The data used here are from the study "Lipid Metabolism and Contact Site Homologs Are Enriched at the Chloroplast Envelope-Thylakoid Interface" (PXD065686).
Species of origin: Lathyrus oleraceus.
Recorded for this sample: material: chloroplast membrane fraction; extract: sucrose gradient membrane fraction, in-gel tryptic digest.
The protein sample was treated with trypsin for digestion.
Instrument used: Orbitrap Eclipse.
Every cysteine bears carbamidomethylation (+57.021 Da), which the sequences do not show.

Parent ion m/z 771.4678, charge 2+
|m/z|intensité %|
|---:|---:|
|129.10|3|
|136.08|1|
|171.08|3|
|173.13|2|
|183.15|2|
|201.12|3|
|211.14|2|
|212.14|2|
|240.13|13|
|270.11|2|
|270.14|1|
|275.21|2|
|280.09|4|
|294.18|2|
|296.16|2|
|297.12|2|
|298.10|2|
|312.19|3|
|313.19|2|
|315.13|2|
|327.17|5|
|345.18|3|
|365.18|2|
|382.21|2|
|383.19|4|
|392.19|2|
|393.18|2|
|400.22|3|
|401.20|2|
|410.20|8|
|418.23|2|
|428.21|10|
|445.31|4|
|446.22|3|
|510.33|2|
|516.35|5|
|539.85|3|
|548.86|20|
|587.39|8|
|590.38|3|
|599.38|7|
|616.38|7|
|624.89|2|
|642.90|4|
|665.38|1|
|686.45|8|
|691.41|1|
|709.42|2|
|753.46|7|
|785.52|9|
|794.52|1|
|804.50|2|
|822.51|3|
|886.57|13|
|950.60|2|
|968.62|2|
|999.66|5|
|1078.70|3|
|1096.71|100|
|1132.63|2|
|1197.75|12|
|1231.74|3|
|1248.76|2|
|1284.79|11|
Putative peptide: GSLSTPLTVVAAGLKK (confident, 99%)
PTMs: none
Calculated monoisotopic mass: 1540.9188 Da
Mass error: +1.4 ppm
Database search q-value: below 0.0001
Source protein: Uncharacterized protein (KIW84_076842, A0A9D4VZA9)
Position in protein: 127-142
Protein's organism: Pisum sativum
Observed mass: 1540.921 Da
Assigned peaks: 1096.71 is y11 | 548.86 is y11++ | 240.13 is b3-H2O | 886.57 is y9 | 1197.75 is y12 | 1284.79 is y13 | 428.21 is b5-H2O | 785.52 is y8 | 686.45 is y7 | 587.39 is y6 | 599.38 is y12++ | 999.66 is y10 | 516.35 is y5 | 327.17 is b4-H2O | 642.90 is y13++ | 445.31 is y4 | 446.22 is b5 | 345.18 is b4 | 590.38 is y12-H2O++ | 1078.70 is y11-H2O | 129.10 is y1-H2O | 539.85 is y11-H2O++ | 201.12 is int SL | 312.19 is int TPL | 183.15 is int PL-CO | 211.14 is int PL | 275.21 is y2 | 294.18 is int TPL-H2O | 510.33 is int PLTVV | 173.13 is int SL-CO | 313.19 is int AAGL | 418.23 is a5